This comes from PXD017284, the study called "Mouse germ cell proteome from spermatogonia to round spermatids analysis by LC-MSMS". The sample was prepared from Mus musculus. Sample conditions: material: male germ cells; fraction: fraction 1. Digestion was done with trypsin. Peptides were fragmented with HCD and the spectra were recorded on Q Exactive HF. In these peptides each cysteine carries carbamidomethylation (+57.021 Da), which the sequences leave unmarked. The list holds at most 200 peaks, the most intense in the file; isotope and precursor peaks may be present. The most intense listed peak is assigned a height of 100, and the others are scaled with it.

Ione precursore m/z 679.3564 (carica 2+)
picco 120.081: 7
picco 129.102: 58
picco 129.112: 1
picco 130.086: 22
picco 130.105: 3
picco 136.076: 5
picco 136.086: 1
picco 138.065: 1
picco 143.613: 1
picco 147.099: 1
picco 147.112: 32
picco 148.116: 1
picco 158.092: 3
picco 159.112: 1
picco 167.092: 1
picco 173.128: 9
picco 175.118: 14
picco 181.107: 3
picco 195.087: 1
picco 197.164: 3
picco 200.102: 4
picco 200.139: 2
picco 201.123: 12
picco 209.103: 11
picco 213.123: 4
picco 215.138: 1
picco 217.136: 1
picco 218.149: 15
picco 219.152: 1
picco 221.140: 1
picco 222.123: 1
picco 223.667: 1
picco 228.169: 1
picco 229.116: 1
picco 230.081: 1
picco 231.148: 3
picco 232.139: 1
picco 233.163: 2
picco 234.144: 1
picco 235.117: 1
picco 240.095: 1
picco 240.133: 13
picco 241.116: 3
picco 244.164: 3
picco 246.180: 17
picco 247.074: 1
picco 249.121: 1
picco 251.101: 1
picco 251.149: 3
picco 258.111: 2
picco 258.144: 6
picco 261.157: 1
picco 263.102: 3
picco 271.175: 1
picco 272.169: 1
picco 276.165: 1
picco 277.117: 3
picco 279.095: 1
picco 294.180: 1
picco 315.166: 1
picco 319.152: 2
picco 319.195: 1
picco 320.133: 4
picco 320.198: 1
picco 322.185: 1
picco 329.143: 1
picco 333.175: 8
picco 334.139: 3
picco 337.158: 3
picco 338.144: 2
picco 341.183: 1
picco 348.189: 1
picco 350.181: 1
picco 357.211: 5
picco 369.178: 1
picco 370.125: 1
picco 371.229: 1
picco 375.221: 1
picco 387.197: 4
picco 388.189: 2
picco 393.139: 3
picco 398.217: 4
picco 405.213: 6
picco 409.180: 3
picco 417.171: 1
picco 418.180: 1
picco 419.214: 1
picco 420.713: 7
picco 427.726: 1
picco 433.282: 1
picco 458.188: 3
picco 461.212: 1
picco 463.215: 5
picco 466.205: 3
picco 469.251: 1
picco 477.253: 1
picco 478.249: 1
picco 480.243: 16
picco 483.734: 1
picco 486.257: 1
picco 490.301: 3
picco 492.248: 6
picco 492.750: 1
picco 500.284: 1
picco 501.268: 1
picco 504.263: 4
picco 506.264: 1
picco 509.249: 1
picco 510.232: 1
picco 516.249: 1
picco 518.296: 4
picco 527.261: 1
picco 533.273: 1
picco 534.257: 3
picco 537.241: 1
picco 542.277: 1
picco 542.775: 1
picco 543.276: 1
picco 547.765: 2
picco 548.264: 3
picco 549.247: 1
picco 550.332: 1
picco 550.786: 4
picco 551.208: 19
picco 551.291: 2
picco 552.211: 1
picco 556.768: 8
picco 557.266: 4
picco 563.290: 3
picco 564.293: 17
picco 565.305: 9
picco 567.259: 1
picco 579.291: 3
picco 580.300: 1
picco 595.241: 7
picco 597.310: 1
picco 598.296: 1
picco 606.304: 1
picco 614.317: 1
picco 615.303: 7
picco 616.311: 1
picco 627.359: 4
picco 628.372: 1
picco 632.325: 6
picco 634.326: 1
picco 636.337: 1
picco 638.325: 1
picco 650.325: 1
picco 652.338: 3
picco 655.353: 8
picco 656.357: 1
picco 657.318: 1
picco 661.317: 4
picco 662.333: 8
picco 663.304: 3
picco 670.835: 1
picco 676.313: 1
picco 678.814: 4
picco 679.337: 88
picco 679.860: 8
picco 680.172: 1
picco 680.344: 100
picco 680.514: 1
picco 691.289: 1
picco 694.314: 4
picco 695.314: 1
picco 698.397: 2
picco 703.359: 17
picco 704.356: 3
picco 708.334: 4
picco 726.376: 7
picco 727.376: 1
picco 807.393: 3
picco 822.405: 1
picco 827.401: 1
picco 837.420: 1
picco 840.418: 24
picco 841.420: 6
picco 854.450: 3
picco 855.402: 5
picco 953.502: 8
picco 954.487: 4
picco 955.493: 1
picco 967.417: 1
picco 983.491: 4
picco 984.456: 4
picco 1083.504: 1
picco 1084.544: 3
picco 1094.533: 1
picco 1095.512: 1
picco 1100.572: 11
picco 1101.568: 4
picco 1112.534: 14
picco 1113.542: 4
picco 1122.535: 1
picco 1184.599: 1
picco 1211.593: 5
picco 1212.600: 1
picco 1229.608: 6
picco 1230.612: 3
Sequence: KEFLHAQEEVK (99%)
Precursor mass error: -4.1 ppm; Cleavages seen: 10 of 10; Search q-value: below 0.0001; Protein: 26S proteasome regulatory subunit 6B (Psmc4, P54775); Location: 70-80; Neutral mass: 1356.698 Da; Order taken from the database: none
Peak annotations: 120.081 is Imm-F, 129.102 is y1-H2O, 130.086 is y1-NH3, 130.105 is y1-H2O M+1, 147.112 is y1, 148.116 is y1 M+1, 181.107 is internal HA-CO, 200.102 is internal AQ, 201.123 is internal EV-CO, 209.103 is internal HA, 228.169 is y2-H2O, 229.116 is internal EV, 233.163 is internal FL-CO, 240.133 is b2-H2O, 241.116 is b2-NH3, 246.180 is y2, 249.121 is internal EF-CO, 251.149 is internal LH, 258.144 is b2, 261.157 is internal FL, 277.117 is internal EF, 322.185 is internal LHA, 329.143 is internal AQE, 337.158 is internal HAQ, 357.211 is y3-H2O, 375.221 is y3, 387.197 is b3-H2O, 388.189 is b3-NH3, 398.217 is internal FLH, 405.213 is b3, 419.214 is b7-NH3 2+, 420.713 is y7 2+, 427.726 is b7 2+, 458.188 is internal AQEE, 466.205 is internal HAQE, 469.251 is internal FLHA, 477.253 is y8 2+, 483.734 is b8-NH3 2+, 486.257 is y4-H2O, 490.301 is a4, 492.248 is b8 2+, 492.750 is b8 2+ M+1, 500.284 is b4-H2O, 501.268 is b4-NH3, 504.263 is y4, 518.296 is b4, 527.261 is internal EFLH, 542.277 is y9-NH3 2+, 542.775 is y9-NH3 2+ M+1, 543.276 is y9-NH3 2+ M+2, 547.765 is b9-H2O 2+, 550.786 is y9 2+, 551.291 is y9 2+ M+1, 556.768 is b9 2+, 557.266 is b9 2+ M+1, 606.304 is b10 2+, 614.317 is y5-H2O, 615.303 is y10 2+, 627.359 is a5, 632.325 is y5, 638.325 is b5-NH3, 655.353 is b5, 656.357 is b5 M+1, 703.359 is y6, 822.405 is y7-H2O, 837.420 is b7-NH3, 840.418 is y7, 841.420 is y7 M+1, 854.450 is b7, 953.502 is y8, 955.493 is a8, 983.491 is b8, 1084.544 is a9, 1094.533 is b9-H2O, 1095.512 is b9-NH3, 1100.572 is y9, 1101.568 is y9 M+1, 1112.534 is b9, 1113.542 is b9 M+1, 1211.593 is b10, 1212.600 is b10 M+1, 1229.608 is y10, 1230.612 is y10 M+1